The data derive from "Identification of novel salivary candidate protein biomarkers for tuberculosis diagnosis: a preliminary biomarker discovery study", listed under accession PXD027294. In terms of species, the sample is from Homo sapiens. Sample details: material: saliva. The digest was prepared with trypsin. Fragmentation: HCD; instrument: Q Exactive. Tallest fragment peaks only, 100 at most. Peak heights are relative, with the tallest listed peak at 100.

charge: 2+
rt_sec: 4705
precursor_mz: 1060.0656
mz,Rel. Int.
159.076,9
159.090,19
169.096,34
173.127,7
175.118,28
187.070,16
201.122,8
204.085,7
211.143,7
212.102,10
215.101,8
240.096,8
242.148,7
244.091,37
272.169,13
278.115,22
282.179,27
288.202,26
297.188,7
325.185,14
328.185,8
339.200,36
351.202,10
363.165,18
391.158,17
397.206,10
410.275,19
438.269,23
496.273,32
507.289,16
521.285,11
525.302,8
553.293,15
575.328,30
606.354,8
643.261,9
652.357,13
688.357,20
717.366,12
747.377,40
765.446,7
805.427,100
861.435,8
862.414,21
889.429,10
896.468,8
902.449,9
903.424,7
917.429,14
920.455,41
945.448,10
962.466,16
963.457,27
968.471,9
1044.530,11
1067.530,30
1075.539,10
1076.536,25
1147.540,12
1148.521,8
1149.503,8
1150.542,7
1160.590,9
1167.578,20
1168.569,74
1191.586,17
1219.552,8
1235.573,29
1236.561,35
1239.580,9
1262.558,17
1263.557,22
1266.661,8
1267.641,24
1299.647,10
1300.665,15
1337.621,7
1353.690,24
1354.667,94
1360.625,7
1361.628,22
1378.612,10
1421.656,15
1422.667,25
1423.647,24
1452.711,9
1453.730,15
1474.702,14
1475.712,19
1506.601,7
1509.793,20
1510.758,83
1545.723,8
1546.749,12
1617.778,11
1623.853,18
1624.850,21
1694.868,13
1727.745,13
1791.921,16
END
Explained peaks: 175.118 = y1; 521.285 = y4; 805.427 = y7; 920.455 = y8; 1067.530 = y9; 1168.569 = y10; 1267.641 = y11; 1354.667 = y12; 1453.730 = y13; 1510.758 = y14; 1623.853 = y15; 1694.868 = y16; 1791.921 = y17; 896.468 = y17^2; 215.101 = b2; 328.185 = b3; 496.273 = b5; 765.446 = b8; 903.424 = y8-NH3; 1150.542 = y10-H2O; 747.377 = y14-NH3^2; 1353.690 = b14-H2O; 242.148 = int ALG; 282.179 = int IPA; 339.200 = int PALG; 397.206 = int DIPA; 438.269 = int PALGV; 525.302 = int PALGVS; 1624.850 = y15+i
Plausible peptides:
1. VDIPALGVSVTFN(deam)GQVFQAR (99%)
Chemical formula: C96H151N25O29
Calculated monoisotopic mass: 2118.1110 Da
Matched intensity: 44%
Backbone bonds with an ion: 14 of 19
Protein match: Mucin-5B (MUC5B, Q9HC84)
Protein positions: 5188-5207